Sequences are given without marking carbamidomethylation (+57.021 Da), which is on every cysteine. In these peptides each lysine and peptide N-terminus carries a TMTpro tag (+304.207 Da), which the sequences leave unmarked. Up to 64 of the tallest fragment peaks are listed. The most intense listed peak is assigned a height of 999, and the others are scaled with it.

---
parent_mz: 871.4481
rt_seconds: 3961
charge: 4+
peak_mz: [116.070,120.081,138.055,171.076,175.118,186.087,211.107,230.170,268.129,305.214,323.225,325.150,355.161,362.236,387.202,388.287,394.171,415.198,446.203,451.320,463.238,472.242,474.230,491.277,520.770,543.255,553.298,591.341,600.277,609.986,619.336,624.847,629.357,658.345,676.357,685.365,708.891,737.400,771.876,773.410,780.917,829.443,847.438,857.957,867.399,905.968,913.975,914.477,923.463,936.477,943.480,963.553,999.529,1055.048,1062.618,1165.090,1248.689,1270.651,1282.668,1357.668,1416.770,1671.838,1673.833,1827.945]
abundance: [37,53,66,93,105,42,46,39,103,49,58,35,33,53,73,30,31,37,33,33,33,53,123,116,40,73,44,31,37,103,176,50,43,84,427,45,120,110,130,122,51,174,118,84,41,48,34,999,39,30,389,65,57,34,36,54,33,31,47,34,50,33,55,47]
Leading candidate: GEQGPP(+15.99)GPP(+15.99)GFQGLP(+15.99)GPSGPAGEVGKP(+15.99)GER
Confidence in the match: 70%
Matched peaks:
* 175.12 = y1 +R
* 474.23 = y4 +P(+15.99)GE
* 963.55 = y6 +GK
* 1062.62 = y7 +V
* 1248.69 = y9 +GE
* 624.85 = y9++
* 1416.77 = y11 +PA
* 708.89 = y11++
* 737.40 = y12++ +G
* 780.92 = y13++ +S
* 829.44 = y14++ +P
* 553.30 = y14+++
* 857.96 = y15++ +G
* 1827.95 = y16 +P(+15.99)
* 914.48 = y16++
* 609.99 = y16+++
* 999.53 = y18++ +GL
* 1270.65 = y23++
* 847.44 = y23+++
* 936.48 = y26+++ +PP(+15.99)G
* 362.24 = b1 +G
* 491.28 = b2 +E
* 619.34 = b3 +Q
* 676.36 = b4 +G
* 773.41 = b5 +P
* 943.48 = b7 +P(+15.99)G
* 1357.67 = b11
* 905.97 = y16-NH3++
* 1055.05 = y19-NH3++
* 658.35 = b4-H2O
* 591.34 = a3
* 171.08 = P(+15.99)G internal
* 186.09 = QG internal
* 211.11 = PP(+15.99) internal
* 268.13 = GPP(+15.99) internal
* 325.15 = GPP(+15.99)G internal
* 355.16 = P(+15.99)GPS internal
* 415.20 = PP(+15.99)GF internal
* 446.20 = P(+15.99)GFQ internal
* 543.26 = PP(+15.99)GFQ internal
* 600.28 = PP(+15.99)GFQG internal
* 120.08 = imm. F
* 305.21 = tag ion

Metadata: This one is from Homo sapiens. Digestion was done with trypsin. Spectra were recorded on Orbitrap Exploris 480 using HCD fragmentation.